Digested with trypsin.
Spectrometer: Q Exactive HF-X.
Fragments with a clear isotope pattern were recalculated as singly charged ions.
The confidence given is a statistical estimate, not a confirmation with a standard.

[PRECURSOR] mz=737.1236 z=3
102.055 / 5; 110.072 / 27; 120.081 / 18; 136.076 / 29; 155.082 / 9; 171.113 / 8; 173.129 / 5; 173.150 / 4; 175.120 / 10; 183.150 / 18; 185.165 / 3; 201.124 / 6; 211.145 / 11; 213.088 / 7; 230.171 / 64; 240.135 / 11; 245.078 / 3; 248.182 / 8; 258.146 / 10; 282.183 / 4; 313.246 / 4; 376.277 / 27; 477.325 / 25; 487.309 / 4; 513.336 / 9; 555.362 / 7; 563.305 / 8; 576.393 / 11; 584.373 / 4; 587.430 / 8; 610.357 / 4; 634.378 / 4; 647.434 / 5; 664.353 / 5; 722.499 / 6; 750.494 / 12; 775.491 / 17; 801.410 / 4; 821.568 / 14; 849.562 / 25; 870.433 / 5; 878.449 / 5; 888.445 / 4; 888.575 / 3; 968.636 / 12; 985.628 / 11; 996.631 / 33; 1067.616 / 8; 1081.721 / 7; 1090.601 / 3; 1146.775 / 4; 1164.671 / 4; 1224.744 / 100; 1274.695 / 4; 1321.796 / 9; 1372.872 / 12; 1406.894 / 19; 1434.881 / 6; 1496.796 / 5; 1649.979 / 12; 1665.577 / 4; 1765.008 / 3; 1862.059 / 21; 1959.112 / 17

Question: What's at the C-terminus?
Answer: Lysine, K.

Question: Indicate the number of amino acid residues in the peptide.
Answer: Residues: 14.

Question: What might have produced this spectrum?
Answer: [TMT6plex]-K[TMT6plex]YVFLDPLAGAVTK[TMT6plex] [secure]

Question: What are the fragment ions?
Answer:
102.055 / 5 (n/a); 110.072 / 27 (n/a); 120.081 / 18 (immonium F); 136.076 / 29 (immonium Y); 155.082 / 9 (n/a); 171.113 / 8 (AV internal); 173.129 / 5 (VT-CO internal); 173.150 / 4 (n/a); 175.120 / 10 (n/a); 183.150 / 18 (PL-CO internal); 185.165 / 3 (n/a); 201.124 / 6 (VT internal); 211.145 / 11 (PL internal); 213.088 / 7 (DP internal); 230.171 / 64 (cleaved tag); 240.135 / 11 (n/a); 245.078 / 3 (n/a); 248.182 / 8 (n/a); 258.146 / 10 (n/a); 282.183 / 4 (PLA internal); 313.246 / 4 (n/a); 376.277 / 27 (y(1)); 477.325 / 25 (y(2)); 487.309 / 4 (n/a); 513.336 / 9 (n/a); 555.362 / 7 (b(5)++); 563.305 / 8 (n/a); 576.393 / 11 (y(3)); 584.373 / 4 (n/a); 587.430 / 8 (b(1)); 610.357 / 4 (n/a); 634.378 / 4 (n/a); 647.434 / 5 (y(4)); 664.353 / 5 (n/a); 722.499 / 6 (a(2)); 750.494 / 12 (b(2)); 775.491 / 17 (y(6)); 801.410 / 4 (n/a); 821.568 / 14 (a(3)); 849.562 / 25 (b(3)); 870.433 / 5 (n/a); 878.449 / 5 (n/a); 888.445 / 4 (n/a); 888.575 / 3 (y(7)); 968.636 / 12 (a(4)); 985.628 / 11 (y(8)); 996.631 / 33 (b(4)); 1067.616 / 8 (n/a); 1081.721 / 7 (n/a); 1090.601 / 3 (n/a); 1146.775 / 4 (n/a); 1164.671 / 4 (n/a); 1224.744 / 100 (b(6)); 1274.695 / 4 (n/a); 1321.796 / 9 (b(7)); 1372.872 / 12 (n/a); 1406.894 / 19 (a(8)); 1434.881 / 6 (b(8)); 1496.796 / 5 (n/a); 1649.979 / 12 (n/a); 1665.577 / 4 (n/a); 1765.008 / 3 (n/a); 1862.059 / 21 (n/a); 1959.112 / 17 (n/a)

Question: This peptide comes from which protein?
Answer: WASH complex subunit 1 (WASHC1, A8K0Z3), residues 185 to 198 (not unique: other genes encoding it, 4).

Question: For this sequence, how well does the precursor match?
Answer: Referenced to the computed m/z of 737.1236, the error is 0.0 ppm.